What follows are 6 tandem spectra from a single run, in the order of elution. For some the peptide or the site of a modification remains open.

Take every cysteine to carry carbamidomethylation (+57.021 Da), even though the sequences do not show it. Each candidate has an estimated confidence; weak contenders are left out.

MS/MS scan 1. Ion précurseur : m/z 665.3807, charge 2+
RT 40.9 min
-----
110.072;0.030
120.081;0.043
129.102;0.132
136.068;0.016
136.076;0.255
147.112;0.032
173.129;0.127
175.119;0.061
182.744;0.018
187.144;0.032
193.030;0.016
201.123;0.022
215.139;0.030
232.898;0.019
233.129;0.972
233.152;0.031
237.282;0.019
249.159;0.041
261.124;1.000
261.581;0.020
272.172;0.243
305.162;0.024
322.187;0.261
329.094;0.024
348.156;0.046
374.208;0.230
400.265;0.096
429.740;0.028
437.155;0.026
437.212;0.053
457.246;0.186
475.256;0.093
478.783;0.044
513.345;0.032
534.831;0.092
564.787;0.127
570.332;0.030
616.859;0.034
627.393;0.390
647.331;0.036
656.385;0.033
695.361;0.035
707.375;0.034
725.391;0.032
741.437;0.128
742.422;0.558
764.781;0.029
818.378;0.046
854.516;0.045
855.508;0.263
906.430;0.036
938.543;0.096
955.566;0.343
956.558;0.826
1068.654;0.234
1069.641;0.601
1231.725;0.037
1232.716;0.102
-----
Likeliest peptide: PYITIN(+0.98)NLKPR
Confidence: 0.98
Also possible: none
Monoisotopic mass: 1328.7452 Da | Error: +1.2 ppm | Protein match: Pregnancy-specific beta-1-glycoprotein 8 (PSG8, Q9UQ74) | Location: 242-252 | Neutral mass: 1328.747 Da
Fragment annotation: 136.076 = imm(Y), 175.119 = y1, 187.144 = IT-CO internal, 215.139 = IT internal, 233.129 = a2, 261.124 = b2, 272.172 = y2, 374.208 = b3, 400.265 = y3, 457.246 = b4-H2O, 475.256 = b4, 478.783 = y8++, 513.345 = y4, 570.332 = b5-H2O, 616.859 = y10++, 627.393 = y5, 656.385 = precursor-H2O++, 725.391 = y6-NH3, 742.422 = y6, 855.508 = y7, 938.543 = y8-H2O, 956.558 = y8, 1069.641 = y9, 1232.716 = y10

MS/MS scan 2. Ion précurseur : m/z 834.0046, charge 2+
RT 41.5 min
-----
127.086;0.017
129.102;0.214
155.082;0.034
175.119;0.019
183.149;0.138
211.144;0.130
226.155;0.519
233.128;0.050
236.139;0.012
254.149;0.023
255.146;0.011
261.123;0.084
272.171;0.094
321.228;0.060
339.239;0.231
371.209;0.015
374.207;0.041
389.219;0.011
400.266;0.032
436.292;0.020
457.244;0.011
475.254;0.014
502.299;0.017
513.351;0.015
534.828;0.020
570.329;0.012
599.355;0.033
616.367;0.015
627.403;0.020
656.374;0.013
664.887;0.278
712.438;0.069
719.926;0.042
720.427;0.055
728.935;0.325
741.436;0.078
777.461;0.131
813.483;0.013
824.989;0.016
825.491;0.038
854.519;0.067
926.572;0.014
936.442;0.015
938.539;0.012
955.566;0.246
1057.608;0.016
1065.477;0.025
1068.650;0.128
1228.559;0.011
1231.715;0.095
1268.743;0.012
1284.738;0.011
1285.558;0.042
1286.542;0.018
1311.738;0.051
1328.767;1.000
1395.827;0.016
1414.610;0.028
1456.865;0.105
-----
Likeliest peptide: LPKPYITINNLKPR
Confidence: 0.99
Also possible: none
Monoisotopic mass: 1665.9930 Da | Error: +1.0 ppm | Protein match: Pregnancy-specific beta-1-glycoprotein 8 (PSG8, Q9UQ74) | Location: 239-252 | Neutral mass: 1665.995 Da
Fragment annotation: 175.119 = y1, 183.149 = a2, 211.144 = b2, 226.155 = PK internal, 233.128 = PY-CO internal, 255.146 = y2-NH3, 261.123 = PY internal, 272.171 = y2, 321.228 = b3-H2O, 339.239 = b3, 374.207 = PYI internal, 389.219 = KPY internal, 400.266 = y3, 436.292 = b4, 475.254 = PYIT internal, 502.299 = KPYI internal, 513.351 = y4, 534.828 = y9++, 599.355 = b5, 616.367 = y10++, 656.374 = y11-NH3++, 664.887 = y11++, 712.438 = b6, 719.926 = y12-H2O++, 720.427 = y12-NH3++, 728.935 = y12++, 741.436 = y6, 777.461 = y13++, 813.483 = b7, 825.491 = precursor-NH3++, 854.519 = y7, 926.572 = b8, 938.539 = y8-NH3, 955.566 = y8, 1068.650 = y9, 1231.715 = y10, 1311.738 = y11-NH3, 1328.767 = y11, 1395.827 = b12, 1456.865 = y12

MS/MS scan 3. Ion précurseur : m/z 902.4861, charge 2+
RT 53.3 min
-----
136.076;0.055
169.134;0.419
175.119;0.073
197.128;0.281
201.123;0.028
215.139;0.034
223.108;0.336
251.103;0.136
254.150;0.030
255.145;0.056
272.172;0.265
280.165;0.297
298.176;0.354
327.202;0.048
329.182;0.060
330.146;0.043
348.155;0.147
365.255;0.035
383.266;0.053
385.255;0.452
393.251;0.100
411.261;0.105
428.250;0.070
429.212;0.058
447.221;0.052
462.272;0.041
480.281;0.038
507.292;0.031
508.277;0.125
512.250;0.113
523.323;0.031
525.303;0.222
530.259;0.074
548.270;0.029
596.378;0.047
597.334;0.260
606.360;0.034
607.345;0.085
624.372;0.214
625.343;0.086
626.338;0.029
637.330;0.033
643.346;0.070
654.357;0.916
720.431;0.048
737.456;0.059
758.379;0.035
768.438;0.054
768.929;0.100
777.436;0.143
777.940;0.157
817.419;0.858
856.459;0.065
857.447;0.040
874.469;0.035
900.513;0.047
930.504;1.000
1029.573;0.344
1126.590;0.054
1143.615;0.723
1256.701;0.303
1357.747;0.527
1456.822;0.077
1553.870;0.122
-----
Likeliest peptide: SYPVTLNVLYGPDLPR
Confidence: 0.99
Also possible: none
Monoisotopic mass: 1802.9567 Da | Error: +0.5 ppm | Neutral mass: 1802.958 Da
Fragment annotation: 136.076 = imm(Y), 169.134 = PV-CO internal, 175.119 = y1, 197.128 = PV internal, 201.123 = VT internal, 215.139 = TL internal, 223.108 = a2, 251.103 = b2, 255.145 = y2-NH3, 272.172 = y2, 280.165 = PVT-H2O internal, 298.176 = PVT internal, 327.202 = LNV internal, 329.182 = TLN internal, 330.146 = b3-H2O, 348.155 = b3, 385.255 = y3, 411.261 = PVTL internal, 428.250 = VTLN internal, 429.212 = b4-H2O, 447.221 = b4, 525.303 = PVTLN internal, 530.259 = b5-H2O, 548.270 = b5, 597.334 = y5, 624.372 = PVTLNV internal, 637.330 = y6-NH3, 643.346 = b6-H2O, 654.357 = y6, 758.379 = b7-NH3, 768.438 = y14-H2O++, 768.929 = y14-NH3++, 777.436 = y14++, 777.940 = y14++ 13C, 817.419 = y7, 856.459 = b8-H2O, 857.447 = b8-NH3, 874.469 = b8, 930.504 = y8, 1029.573 = y9, 1126.590 = y10-NH3, 1143.615 = y10, 1256.701 = y11, 1357.747 = y12, 1456.822 = y13, 1553.870 = y14

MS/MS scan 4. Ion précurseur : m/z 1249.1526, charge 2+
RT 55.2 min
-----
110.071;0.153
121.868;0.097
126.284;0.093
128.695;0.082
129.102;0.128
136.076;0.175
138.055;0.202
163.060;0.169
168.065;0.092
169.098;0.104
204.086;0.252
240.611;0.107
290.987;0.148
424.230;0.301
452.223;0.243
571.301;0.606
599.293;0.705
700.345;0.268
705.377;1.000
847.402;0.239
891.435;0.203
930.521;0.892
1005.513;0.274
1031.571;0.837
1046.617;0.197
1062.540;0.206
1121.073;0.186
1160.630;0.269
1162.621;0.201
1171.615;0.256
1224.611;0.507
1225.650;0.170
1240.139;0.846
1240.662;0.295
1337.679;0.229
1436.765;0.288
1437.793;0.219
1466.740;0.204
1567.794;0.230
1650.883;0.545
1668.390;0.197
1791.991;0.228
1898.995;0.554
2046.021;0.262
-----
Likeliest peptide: GVTGHFTFTLYLETPKPSISSSK
Confidence: 0.90
Also possible: none
Monoisotopic mass: 2496.2900 Da | Error: +0.2 ppm | Protein match: Pregnancy-specific beta-1-glycoprotein 8 (PSG8, Q9UQ74) | Location: 133-155 | Neutral mass: 2496.291 Da
Fragment annotation: 110.071 = imm(H), 129.102 = a2, 136.076 = imm(Y), 424.230 = a5, 452.223 = b5, 571.301 = a6, 599.293 = b6, 700.345 = b7, 705.377 = y7, 847.402 = b8, 930.521 = y9, 1031.571 = y10, 1160.630 = y11, 1224.611 = b11, 1240.139 = precursor-H2O++, 1240.662 = precursor-NH3++, 1337.679 = b12, 1436.765 = y13, 1466.740 = b13, 1567.794 = b14, 1650.883 = y15, 1898.995 = y17

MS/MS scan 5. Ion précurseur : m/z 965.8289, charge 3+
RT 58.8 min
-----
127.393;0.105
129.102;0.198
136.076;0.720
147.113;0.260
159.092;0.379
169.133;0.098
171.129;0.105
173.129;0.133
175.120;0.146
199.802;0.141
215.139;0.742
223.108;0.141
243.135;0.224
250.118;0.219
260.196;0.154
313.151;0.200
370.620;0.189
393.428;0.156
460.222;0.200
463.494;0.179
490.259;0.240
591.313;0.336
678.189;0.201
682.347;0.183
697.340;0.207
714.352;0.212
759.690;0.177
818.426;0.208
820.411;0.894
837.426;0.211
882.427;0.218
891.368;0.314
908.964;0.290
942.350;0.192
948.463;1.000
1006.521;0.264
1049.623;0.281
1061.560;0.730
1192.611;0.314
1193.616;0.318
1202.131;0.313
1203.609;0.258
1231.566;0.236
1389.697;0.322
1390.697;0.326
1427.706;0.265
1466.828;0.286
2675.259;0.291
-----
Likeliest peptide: EISYENTQISRAIWAALQTQTSNAAK selected as M+1
Confidence: 0.80
Also possible: none
Neutral mass: 2894.465 Da (M+1 peak)
Fragment annotation: 129.102 = y1-H2O, 136.076 = imm(Y), 147.113 = y1, 159.092 = imm(W), 215.139 = a2, 243.135 = b2, 490.259 = y5, 591.313 = y6, 820.411 = y8, 837.426 = b14-H2O++, 908.964 = b16-NH3++, 948.463 = y9, 1061.560 = y10, 1192.611 = y22-H2O++, 1203.609 = y12, 1389.697 = y13, 1390.697 = y13 13C

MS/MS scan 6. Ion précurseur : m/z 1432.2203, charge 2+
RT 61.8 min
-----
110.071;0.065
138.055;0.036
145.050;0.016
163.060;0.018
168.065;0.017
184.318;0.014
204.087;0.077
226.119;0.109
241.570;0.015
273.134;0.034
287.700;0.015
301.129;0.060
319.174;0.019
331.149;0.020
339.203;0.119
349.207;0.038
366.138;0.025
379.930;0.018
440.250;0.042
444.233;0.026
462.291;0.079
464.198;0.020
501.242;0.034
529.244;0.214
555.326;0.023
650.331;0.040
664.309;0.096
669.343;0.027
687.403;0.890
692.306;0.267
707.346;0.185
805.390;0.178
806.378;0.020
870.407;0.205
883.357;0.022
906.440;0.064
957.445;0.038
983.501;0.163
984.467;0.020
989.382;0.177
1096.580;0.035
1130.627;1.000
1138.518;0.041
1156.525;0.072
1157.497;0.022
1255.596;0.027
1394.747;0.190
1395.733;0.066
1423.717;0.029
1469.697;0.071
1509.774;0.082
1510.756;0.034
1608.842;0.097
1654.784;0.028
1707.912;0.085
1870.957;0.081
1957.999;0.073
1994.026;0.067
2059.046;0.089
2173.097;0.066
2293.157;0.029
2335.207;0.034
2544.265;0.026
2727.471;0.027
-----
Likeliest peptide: DLYHYITSYVVDGQIIIYGPAYSGR
Confidence: 0.99
Also possible: none
Monoisotopic mass: 2862.4228 Da | Error: +1.1 ppm | Neutral mass: 2862.426 Da
Fragment annotation: 110.071 = imm(H), 226.119 = GPA internal, 273.134 = YH-CO internal, 301.129 = YH internal, 319.174 = y3, 529.244 = b4, 650.331 = y6, 664.309 = a5, 692.306 = b5, 707.346 = y7, 805.390 = b6, 870.407 = y8, 906.440 = b7, 983.501 = y9, 1096.580 = y10, 1138.518 = b9-H2O, 1156.525 = b9, 1255.596 = b10, 1394.747 = y13, 1423.717 = precursor-NH3++, 1469.697 = b12, 1509.774 = y14, 1608.842 = y15, 1654.784 = b14, 1707.912 = y16, 1870.957 = y17, 1957.999 = y18, 1994.026 = b17, 2059.046 = y19, 2293.157 = b20-H2O, 2335.207 = y21

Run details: Species sampled: Homo sapiens. Proteins were digested with trypsin. Fragmentation used: HCD.